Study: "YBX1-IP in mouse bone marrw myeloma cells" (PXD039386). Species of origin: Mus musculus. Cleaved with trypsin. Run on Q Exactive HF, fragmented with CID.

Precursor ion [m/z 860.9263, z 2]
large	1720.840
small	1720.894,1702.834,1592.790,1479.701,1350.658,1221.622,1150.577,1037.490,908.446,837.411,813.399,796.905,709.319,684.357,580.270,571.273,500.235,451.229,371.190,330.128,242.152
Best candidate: (+57.02)-ALEEALEAKEEFER (90%)
Molecular formula: C74H117N19O28 | Monoisotopic mass: 1719.8315 Da | Precursor mass error: +3.8 ppm | Intensity explained: 96% | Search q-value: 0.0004 | Source protein: Myosin-10 (Myh10, Q61879) | Position in protein: 1491-1504 | Taxon: Mus musculus
Labelled peaks: prec = 1720.84 | b5 = 571.27 | y8 = 1037.49 | b4 = 500.24 | y7 = 908.45 | y9 = 1150.58 | y12 = 1479.70 | y11 = 1350.66 | y5 = 709.32 | b6 = 684.36 | y6 = 837.41 | y13 = 1592.79 | b7 = 813.40 | y10 = 1221.62 | int EEA = 330.13 | b3 = 371.19 | y13^2 = 796.91 | y3 = 451.23 | y4 = 580.27 | b2 = 242.15